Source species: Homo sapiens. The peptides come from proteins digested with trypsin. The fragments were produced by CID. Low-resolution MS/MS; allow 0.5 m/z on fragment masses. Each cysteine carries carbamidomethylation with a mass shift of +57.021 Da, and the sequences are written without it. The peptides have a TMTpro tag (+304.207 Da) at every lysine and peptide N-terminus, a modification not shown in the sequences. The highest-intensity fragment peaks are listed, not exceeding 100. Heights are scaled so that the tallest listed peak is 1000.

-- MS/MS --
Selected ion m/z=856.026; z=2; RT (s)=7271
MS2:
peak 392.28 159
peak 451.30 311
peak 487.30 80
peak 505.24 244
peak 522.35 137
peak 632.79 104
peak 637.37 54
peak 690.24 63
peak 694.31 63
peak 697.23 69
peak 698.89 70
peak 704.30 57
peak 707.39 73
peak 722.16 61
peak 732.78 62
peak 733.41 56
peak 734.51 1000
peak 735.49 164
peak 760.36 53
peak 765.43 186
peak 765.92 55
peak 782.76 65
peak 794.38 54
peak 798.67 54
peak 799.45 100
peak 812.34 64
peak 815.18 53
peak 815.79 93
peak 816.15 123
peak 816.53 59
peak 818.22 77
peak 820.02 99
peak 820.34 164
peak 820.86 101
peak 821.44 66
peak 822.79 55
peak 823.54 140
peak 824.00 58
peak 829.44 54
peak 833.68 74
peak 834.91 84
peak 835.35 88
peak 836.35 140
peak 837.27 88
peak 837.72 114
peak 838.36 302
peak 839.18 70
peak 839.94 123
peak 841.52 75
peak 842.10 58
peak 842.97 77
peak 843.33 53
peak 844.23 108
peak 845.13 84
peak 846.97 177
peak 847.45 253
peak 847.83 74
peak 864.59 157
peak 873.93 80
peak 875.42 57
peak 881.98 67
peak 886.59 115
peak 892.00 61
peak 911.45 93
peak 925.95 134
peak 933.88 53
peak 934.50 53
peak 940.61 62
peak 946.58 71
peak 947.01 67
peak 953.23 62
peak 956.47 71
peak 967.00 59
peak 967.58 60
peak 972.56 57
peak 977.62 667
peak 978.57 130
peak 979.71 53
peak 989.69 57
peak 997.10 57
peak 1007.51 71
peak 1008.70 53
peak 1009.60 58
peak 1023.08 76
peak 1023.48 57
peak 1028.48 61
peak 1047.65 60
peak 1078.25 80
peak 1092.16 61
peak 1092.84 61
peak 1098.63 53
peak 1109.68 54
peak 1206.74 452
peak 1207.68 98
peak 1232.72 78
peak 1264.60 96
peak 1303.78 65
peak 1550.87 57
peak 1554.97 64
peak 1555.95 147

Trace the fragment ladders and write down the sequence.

Precursor at m/z 856.026 and 2+, hence neutral mass 1710.037 Da.

y series, C-terminal residue first, counted from water plus a proton (19.018):
y1 451.30: +432.28 = K(+304.21)
y2 637.37: +186.07 = W
y3 734.51: +97.14 = P
y5 946.58: +212.07 = possibly D + P, or L/I + V
y6 1109.68: +163.10 = Y
y7 1206.74: +97.06 = P
From the final y ion to the whole peptide (MH+): 504.30 = possibly A + E, or L/I + S, or T + V, after taking off the terminal +304.21

b ions read from the N-terminal end; the starting point is a proton (1.007):
b1 392.28: +391.27 = S with the terminal +304.21
b2 505.24: +112.96 = L/I
b4 765.43: +260.19 = possibly E + M, or F + L/I, or L/I + M(+15.99), or P + Y
b5 864.59: +99.16 = V
b6 977.62: +113.03 = L/I
Delta (MH+ - H2O - last b): 715.41 = unidentified residues

Match = SLPYVLPWK, mass (calc.) = 1710.037 Da. Note that the steps do not separate L from I.

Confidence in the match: 0.99
Annotation:
ion	m/z
y(3)	734.51
b(6)	977.62
y(7)	1206.74
y(1)	451.30
b(2)	505.24
b(4)	765.43
precursor-H2O^2+	846.97
y(3) iso1	735.49
b(1)	392.28
b(5)	864.59
b(6) iso1	978.57
y(7) iso1	1207.68
b(2)-H2O	487.30
a(8)	1232.72
y(5)	946.58
y(2)	637.37
y(6)	1109.68